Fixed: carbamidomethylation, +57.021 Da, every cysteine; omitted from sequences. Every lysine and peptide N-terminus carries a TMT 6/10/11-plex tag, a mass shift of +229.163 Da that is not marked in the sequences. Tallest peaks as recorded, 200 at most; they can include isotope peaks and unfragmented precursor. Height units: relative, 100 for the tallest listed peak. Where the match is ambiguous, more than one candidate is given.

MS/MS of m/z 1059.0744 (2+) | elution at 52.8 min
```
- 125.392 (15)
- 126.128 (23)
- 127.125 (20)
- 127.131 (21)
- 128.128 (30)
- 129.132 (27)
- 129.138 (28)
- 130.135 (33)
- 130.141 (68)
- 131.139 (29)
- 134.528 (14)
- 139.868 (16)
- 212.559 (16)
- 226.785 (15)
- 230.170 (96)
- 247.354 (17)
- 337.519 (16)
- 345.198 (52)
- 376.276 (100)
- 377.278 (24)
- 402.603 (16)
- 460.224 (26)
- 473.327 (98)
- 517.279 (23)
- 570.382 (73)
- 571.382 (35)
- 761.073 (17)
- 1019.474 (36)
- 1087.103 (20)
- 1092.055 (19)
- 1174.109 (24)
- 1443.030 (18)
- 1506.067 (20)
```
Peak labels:
* 126.128 = reporter
* 127.125 = reporter
* 127.131 = reporter
* 128.128 = reporter
* 129.132 = reporter
* 129.138 = reporter
* 130.135 = reporter
* 130.141 = reporter
* 131.139 = reporter
* 230.170 = whole tag
* 345.198 = b1
* 376.276 = y1
* 377.278 = y1 M+1
* 460.224 = b2
* 473.327 = y2
* 570.382 = y3
* 571.382 = y3 M+1
* 1019.474 = b7
Candidate peptides:
- DDTTELDSLGLASPPK 90%
Matched intensity: 75%
Bonds covered: 6 of 15
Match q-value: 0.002
Source protein: Predicted gene, 56451 (Gm56451, A0A338P6I9)
Protein's organism: Mus musculus
Observed mass: 2116.134 Da
Order not fixed by the main ion series: T3-D7, S8-S13

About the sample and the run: Taxon: Mus musculus. Recorded for this sample: strain: C57BL/6 background; material: tibialis anterior muscle; health: mixed: healthy and Duchenne muscular dystrophy models; time: 16 weeks of age; multiplexed genotypes: wild type, mdx, mdx52 (3 mice each); fraction: IEF fraction 04. Digestion was done with trypsin. Spectra from Q Exactive, fragmentation method HCD.